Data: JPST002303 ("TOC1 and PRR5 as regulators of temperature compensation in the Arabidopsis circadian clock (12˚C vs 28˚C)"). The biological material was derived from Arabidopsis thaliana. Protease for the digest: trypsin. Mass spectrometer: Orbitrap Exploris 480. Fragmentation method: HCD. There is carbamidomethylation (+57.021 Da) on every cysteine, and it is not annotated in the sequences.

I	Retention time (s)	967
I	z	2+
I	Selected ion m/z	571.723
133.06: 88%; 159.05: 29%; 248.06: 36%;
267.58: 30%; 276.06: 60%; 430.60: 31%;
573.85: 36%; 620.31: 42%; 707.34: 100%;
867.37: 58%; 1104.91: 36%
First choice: DCCSATCLR - fairly high
Formula: C41H71N15O17S3; Calculated monoisotopic mass: 1141.4314 Da; Share of listed intensity explained: 48%; Observed mass: 1141.431 Da
Annotation: y_6 (707.34) | b_2 (276.06) | y_7 (867.37) | y_5 (620.31)